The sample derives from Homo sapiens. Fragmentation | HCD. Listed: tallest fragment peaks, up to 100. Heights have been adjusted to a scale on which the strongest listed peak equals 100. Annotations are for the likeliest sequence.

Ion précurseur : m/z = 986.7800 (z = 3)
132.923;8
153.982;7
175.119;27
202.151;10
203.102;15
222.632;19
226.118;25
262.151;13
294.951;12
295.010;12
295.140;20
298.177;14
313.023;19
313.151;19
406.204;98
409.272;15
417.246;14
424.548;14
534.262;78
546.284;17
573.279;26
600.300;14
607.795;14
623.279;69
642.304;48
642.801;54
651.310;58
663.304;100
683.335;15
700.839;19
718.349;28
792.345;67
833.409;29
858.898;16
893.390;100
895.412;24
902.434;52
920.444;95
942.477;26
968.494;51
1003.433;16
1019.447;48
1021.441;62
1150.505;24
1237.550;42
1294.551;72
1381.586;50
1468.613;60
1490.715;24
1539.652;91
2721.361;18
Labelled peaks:
| m/z | ion |
|---|---|
| 893.39 | y_8 |
| 663.30 | y_6 |
| 406.20 | y_4 |
| 920.44 | b_9 |
| 1539.65 | y_15 |
| 534.26 | y_5 |
| 1294.55 | y_12 |
| 623.28 | b_6 |
| 792.35 | y_7 |
| 1021.44 | y_9 |
| 1468.61 | y_14 |
| 651.31 | b_13-18^2+ |
| 902.43 | b_9-18 |
| 1381.59 | y_13 |
| 1019.45 | y_20^2+ |
| 833.41 | b_8 |
| 175.12 | y_1 |
| 573.28 | b_11^2+ |
| 226.12 | int. PQ |
| 895.41 | b_19-18^2+ |
| 1150.51 | y_10 |
| 295.14 | int. SPQ-18 |
| 313.15 | int. SPQ |
| 700.84 | b_14-18^2+ |
| 1003.43 | y_9-18 |
| 203.10 | b_2 |
| 607.80 | b_12-18^2+ |
| 298.18 | int. PLS |
| 262.15 | y_2 |
Candidates, best first: {"TTPDHAPLSPQSSVASSGSEQTEEQGSSR via the M+1 peak": 0.90}
PTMs: none; Molecular formula: C118H189N37O52; Calculated mass: 2956.3282 Da; Bonds covered: 18 of 28; Source protein: Protein Smaug homolog 2 (SAMD4B, Q5PRF9); Protein positions: 263-291; Residues whose order the peaks leave open: P3-A6, P7-L8, P10-Q11, S12-V14, G18-S19, G26-S27